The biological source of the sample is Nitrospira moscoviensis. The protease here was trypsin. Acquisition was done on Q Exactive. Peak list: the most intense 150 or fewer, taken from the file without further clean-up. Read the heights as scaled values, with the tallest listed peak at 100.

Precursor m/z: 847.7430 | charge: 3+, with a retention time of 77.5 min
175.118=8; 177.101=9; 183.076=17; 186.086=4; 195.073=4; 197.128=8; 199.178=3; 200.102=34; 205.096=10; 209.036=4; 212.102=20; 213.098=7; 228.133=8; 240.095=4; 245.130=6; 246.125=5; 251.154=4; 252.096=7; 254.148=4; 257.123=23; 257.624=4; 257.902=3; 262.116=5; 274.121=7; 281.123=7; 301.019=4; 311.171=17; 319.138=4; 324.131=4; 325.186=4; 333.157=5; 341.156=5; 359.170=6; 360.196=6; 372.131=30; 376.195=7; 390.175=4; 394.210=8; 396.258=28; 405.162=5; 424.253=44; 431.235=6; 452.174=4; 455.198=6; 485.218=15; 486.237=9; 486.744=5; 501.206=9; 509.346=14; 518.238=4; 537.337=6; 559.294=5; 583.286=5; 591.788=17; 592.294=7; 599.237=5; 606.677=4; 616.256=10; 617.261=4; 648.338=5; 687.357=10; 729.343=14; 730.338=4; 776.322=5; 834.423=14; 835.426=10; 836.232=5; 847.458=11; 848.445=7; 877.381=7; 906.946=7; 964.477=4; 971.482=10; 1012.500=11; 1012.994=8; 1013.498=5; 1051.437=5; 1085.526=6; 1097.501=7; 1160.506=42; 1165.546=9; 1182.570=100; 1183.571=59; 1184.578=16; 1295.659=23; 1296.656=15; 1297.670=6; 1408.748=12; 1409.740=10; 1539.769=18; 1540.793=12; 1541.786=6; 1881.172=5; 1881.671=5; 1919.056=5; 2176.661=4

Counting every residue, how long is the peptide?
Residues: 22.

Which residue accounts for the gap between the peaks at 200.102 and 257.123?
The separation is 57.021, consistent with glycine (G) at residue mass 57.021.

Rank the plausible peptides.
{"AQGFNPNC[+57.0215]IMLLPNHFQQAGQR": "99%"}

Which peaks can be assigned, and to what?
175.118,y1 +R
360.196,y3 +GQ
431.235,y4 +A
559.294,y5 +Q
687.357,y6 +Q
834.423,y7 +F
971.482,y8 +H
486.237,y8(2+)
1085.526,y9 +N
1182.570,y10 +P
591.788,y10(2+)
1295.659,y11 +L
648.338,y11(2+)
1408.748,y12 +L
1539.769,y13 +M
906.946,y15(2+) +C[+57.0215]I
1012.500,y17(2+) +PN
200.102,b2 +AQ
257.123,b3 +G
518.238,b5 +FN
729.343,b7 +PN
1165.546,y10-NH3
583.286,y10-NH3(2+)
183.076,b2-NH3
240.095,b3-NH3
501.206,b5-NH3
177.101,int. GF-CO
186.086,int. QG
205.096,int. GF
212.102,int. NP
245.130,int. IM
246.125,int. C[+57.0215]I-CO
262.116,int. FN
274.121,int. C[+57.0215]I
319.138,int. GFN
325.186,int. LPN
333.157,int. QGF
359.170,int. FNP
372.131,int. PNC[+57.0215]
405.162,int. C[+57.0215]IM
485.218,int. PNC[+57.0215]I
616.256,int. PNC[+57.0215]IM
592.294,y10(2+) 13C
617.261,int. PNC[+57.0215]IM 13C
835.426,y7 13C
1012.994,y17(2+) 13C
1013.498,y17(2+) 13C2
1183.571,y10 13C
1184.578,y10 13C2
1296.656,y11 13C
1297.670,y11 13C2
1409.740,y12 13C

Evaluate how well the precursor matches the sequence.
A theoretical m/z of 847.7461 puts the error at -3.7 ppm.

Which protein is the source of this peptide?
YncE family protein (NITMOv2_1877, A0A0K2GCH2), residues 365 to 386.

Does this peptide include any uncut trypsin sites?
No missed cleavages.

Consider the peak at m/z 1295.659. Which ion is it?
The peak at m/z 1295.659 is assigned to y11, which represents the last 11 residues (LPNHFQQAGQR), charge 1+.